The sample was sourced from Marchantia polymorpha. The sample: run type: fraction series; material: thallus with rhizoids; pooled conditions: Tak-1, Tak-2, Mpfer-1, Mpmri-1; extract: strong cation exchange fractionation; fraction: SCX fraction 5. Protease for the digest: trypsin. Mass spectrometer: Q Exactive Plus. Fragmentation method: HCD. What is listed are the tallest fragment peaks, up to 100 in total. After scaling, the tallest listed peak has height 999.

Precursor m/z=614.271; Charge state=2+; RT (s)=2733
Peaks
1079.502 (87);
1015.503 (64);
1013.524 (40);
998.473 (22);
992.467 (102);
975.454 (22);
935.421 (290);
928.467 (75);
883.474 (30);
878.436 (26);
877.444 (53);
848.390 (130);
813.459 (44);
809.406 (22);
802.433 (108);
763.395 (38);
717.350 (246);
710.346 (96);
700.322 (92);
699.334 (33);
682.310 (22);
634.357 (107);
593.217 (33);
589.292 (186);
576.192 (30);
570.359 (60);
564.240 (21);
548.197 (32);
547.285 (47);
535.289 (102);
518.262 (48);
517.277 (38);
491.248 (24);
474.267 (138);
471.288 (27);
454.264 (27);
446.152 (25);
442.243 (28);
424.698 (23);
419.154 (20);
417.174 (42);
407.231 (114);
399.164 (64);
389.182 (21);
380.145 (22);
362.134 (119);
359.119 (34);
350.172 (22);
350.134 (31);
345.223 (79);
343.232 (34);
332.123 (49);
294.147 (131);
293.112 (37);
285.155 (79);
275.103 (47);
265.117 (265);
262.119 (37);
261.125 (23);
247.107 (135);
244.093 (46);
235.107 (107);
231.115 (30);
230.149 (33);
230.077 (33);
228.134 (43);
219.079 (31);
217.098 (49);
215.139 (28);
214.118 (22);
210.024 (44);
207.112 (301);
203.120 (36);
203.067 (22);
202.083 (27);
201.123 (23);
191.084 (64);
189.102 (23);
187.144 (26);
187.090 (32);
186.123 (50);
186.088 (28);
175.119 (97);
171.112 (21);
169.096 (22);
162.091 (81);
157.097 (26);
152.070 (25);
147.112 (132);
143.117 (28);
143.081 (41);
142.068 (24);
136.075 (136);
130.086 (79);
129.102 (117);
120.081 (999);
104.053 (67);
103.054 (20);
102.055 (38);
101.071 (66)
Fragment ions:
y1	175.119
y3	345.223
y4	474.267
y5	589.292
y6	717.350
y7	848.390
y7^2	424.698
y8	935.421
b2	293.112
b3	380.145
y6-H2O	699.334
y6-NH3	700.322
y6-H2O^2	350.172
b2-H2O	275.103
b3-H2O	362.134
a1	102.055
a2	265.117
immonium Q	101.071
immonium M	104.053
immonium Y	136.075
Possible sequences:
* EYSMQDEGLR | 99%
Mods: none
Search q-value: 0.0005
Organism: Marchantia polymorpha
Neutral mass: 1226.527 Da
Residues the ladder does not order: E1-Y2, G8-L9
Apparently also in the isolation window: FSDNEVQLM[+15.9949]K, 2+, precursor 613.79. Ions: y1 147.112, b2 235.107, y2 294.147, b3 350.134, y3 407.231, y4 535.289, b5 593.217, y5 634.357, y6 763.395, y7 877.444, y8 992.467, y9 1079.502